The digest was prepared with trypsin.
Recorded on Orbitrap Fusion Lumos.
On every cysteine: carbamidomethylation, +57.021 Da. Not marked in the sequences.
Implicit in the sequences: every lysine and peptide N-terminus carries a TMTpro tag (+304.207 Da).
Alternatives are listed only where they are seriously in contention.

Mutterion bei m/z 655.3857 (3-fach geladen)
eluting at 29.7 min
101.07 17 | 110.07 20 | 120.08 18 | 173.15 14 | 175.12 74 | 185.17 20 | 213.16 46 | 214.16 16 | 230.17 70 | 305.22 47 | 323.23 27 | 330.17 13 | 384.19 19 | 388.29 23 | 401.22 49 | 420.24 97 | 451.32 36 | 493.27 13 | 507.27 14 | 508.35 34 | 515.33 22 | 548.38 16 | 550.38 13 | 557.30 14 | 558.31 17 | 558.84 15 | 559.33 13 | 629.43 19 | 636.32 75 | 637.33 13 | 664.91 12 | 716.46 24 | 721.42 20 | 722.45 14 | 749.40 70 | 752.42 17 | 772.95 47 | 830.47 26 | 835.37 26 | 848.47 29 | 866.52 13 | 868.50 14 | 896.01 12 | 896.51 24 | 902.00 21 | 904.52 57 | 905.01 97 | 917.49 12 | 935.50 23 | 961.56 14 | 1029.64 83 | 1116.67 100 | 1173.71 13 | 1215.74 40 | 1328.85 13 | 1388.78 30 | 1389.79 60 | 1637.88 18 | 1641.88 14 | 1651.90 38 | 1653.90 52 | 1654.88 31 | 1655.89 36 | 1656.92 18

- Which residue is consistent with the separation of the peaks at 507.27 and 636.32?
  Delta = 129.05; match: glutamate (E) (residue mass 129.04).

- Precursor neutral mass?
  1963.135 Da, from (m/z − 1.00728) × 3.

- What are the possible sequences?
  1) DSEKNMSIK - good

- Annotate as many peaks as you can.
  420.24 = b(1); 636.32 = b(3); 305.22 = tag ion; 772.95 = y(8) 2+; 451.32 = y(1); 896.51 = y(5); 507.27 = b(2); 1328.85 = y(6); 664.91 = y(6) 2+

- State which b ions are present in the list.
  b1, b2 and b3.

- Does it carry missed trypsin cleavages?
  1, located after K4.